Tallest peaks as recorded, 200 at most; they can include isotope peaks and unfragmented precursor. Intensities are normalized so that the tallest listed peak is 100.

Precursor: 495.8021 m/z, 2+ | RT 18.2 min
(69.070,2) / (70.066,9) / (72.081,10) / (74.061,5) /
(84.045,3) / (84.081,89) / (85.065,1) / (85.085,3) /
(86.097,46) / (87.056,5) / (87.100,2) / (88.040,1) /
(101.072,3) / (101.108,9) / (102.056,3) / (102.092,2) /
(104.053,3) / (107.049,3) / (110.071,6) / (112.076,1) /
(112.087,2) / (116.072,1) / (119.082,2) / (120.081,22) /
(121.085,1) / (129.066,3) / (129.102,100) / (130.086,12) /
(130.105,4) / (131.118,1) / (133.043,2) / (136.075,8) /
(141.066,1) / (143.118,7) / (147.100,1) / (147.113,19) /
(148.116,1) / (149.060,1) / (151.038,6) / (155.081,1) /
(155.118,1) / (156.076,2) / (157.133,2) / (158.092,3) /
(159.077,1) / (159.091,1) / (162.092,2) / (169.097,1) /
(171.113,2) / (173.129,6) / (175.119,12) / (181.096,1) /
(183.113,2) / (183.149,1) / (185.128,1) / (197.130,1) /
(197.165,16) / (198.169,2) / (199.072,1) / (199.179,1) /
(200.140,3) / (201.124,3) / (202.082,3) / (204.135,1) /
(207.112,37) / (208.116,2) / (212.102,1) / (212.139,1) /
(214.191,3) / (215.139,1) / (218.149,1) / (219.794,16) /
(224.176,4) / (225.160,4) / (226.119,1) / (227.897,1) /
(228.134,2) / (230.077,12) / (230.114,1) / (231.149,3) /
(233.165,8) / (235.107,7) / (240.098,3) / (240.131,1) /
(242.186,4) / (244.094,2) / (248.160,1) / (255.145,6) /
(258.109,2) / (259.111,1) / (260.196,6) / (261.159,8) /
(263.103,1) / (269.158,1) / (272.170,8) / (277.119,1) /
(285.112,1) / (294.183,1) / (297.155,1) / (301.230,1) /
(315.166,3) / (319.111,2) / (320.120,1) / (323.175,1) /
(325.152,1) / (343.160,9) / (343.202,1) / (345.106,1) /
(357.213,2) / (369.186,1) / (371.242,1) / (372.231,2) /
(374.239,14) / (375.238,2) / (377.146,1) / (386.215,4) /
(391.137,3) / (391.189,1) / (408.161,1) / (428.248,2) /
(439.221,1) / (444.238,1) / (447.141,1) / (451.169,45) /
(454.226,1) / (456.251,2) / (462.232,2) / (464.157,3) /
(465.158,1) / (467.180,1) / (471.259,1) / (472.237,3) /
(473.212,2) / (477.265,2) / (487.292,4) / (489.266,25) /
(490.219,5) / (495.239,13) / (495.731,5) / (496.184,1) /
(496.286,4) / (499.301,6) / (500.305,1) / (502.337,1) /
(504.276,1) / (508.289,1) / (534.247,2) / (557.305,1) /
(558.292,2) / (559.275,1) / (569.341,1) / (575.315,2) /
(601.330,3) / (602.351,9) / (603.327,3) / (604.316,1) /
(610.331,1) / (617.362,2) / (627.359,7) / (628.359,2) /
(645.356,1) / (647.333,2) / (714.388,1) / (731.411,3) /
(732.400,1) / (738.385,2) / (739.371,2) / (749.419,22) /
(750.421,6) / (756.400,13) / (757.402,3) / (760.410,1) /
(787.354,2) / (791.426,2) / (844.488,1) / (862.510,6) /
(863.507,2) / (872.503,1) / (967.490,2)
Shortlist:
1) KIFIN(deam)NIK | 0.99
Modifications: deamidation on N5 | Molecular formula: C47H79N11O12 | Precursor mass error: -1.3 ppm | Protein: Merozoite surface protein 1 (MSP1, Q8I0U8) | Location: 471-478 | Organism: Plasmodium falciparum | Observed mass: 989.590 Da | Order not shown by the fragments: none
Fragment ions: 84.08 imm. K-NH3; 85.09 imm. K-NH3 isotope; 86.10 imm. L/I; 87.06 imm. N; 87.10 imm. L/I isotope; 101.11 a(1); 120.08 imm. F; 121.09 imm. F isotope; 129.10 y(1)-H2O; 130.09 y(1)-NH3; 130.11 y(1)-H2O isotope; 147.11 y(1); 148.12 y(1) isotope; 214.19 a(2); 224.18 b(2)-H2O; 225.16 b(2)-NH3; 242.19 b(2); 260.20 y(2); 343.16 IN(deam)N internal; 357.21 y(3)-NH3; 371.24 b(3)-H2O; 372.23 b(3)-NH3; 374.24 y(3); 471.26 y(4)-H2O; 472.24 y(4)-NH3; 487.29 precursor-NH3++; 489.27 y(4); 502.34 b(4); 602.35 y(5); 617.36 b(5); 714.39 b(6)-NH3; 731.41 b(6); 749.42 y(6); 750.42 y(6) isotope; 844.49 b(7); 862.51 y(7); 863.51 y(7) isotope

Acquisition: Sample from Plasmodium falciparum 3D7. Proteolysis was carried out with trypsin. Acquired on Q Exactive HF with HCD.